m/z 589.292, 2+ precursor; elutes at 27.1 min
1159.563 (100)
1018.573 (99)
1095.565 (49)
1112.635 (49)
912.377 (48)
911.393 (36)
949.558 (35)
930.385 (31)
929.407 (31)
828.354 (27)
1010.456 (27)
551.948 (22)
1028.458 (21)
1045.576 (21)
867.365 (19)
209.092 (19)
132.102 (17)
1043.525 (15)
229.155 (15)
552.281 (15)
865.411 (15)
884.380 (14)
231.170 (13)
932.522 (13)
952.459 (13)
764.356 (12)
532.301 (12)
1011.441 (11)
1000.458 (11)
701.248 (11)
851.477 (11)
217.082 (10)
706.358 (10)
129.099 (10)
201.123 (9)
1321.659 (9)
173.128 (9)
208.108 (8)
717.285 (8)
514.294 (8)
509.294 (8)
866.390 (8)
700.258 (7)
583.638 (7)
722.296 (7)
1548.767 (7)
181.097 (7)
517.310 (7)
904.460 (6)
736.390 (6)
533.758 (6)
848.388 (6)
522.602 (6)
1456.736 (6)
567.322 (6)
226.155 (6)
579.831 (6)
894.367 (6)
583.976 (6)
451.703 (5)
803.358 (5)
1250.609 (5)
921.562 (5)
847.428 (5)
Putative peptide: QPSEEM(ox)KTVL
Assignment confidence: 90%
Modifications: oxidation on M6
Elemental formula: C49H84N12O19S
Share of listed intensity explained: 20%
Explained peaks:
y1 132.102
b2-H2O 208.108
b2-NH3 209.092
y2 231.170
b6-H2O 700.258
b6-NH3 701.248
y6 736.390
b7-H2O 828.354
y7-H2O 847.428
b8-H2O 929.407
b8-NH3 930.385
y8 952.459
b9-H2O 1028.458

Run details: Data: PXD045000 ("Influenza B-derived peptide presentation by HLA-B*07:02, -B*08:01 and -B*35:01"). The specimen is from Homo sapiens. The study identifies influenza B virus peptides presented by HLA-B*07:02, -B*08:01 and -B*35:01, using C1R B-lymphoblastoid cells transfected with each allele, infected with influenza B or left uninfected, and profiling HLA class I immunopeptidomes. This deposit holds the uninfected C1R.B*07:02 and C1R.B*35:01 samples, each split into 9 peptide fraction pools. Recorded for this sample: strain: C1R.B*07:02; material: B-lymphoblastoid cells; genotype: transfected with HLA-B*07:02; treatment: uninfected; extract: HLA class I peptides immunopurified with W6/32 antibody; fraction: pool 5. No protease digestion was performed before the peptides were measured. What were the spectra measured on? Q Exactive.